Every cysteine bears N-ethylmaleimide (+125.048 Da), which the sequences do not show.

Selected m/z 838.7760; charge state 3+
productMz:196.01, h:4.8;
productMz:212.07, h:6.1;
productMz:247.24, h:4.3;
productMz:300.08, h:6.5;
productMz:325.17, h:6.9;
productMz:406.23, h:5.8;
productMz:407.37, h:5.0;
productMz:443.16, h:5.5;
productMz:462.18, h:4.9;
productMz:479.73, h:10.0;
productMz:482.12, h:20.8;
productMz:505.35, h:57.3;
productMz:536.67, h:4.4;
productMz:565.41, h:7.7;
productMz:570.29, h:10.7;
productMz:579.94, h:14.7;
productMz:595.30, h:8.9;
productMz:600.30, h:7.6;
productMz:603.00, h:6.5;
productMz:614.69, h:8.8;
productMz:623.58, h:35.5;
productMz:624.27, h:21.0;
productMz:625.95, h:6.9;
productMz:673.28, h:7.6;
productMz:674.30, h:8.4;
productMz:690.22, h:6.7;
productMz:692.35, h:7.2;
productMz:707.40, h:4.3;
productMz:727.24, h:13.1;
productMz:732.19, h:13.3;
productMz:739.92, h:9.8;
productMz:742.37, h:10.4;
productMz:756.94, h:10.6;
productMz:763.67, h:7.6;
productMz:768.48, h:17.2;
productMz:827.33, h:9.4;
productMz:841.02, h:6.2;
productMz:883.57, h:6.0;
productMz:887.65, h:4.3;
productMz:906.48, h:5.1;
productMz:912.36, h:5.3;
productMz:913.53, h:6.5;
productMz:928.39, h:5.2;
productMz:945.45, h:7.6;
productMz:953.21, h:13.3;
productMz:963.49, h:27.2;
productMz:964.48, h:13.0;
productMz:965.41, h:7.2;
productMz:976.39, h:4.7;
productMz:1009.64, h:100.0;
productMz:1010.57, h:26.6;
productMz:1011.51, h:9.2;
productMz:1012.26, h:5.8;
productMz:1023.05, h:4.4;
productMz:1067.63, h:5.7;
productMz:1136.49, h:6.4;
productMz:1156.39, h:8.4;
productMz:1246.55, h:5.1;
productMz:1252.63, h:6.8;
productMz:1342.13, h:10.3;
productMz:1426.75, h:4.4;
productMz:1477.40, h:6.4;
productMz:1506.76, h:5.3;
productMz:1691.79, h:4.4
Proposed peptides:
1) (+42.01)-LHLSGIDANPNALFPPVEFPAPR (35%)
Neutral mass: 2513.306 Da
Interpreted peaks: 912.36 = y8; 1009.64 = y9; 505.35 = y9++; 406.23 = b3; 247.24 = b4++; 963.49 = b9; 482.12 = b9++; 623.58 = b12++; 325.17 = y3-H2O; 570.29 = y5-NH3; 1252.63 = y11-NH3; 945.45 = b9-H2O; 614.69 = b12-H2O++ or b12-NH3++; 1010.57 = y9 13C

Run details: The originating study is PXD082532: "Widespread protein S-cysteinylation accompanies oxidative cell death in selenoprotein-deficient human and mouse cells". Species in the dataset: Homo sapiens and Mus musculus. Conditions of this sample: extract: in-gel tryptic digest. Digestion was done with trypsin. Which instrument and fragmentation? Orbitrap Fusion Lumos and HCD. Expect fragment mass errors of up to 0.5 m/z.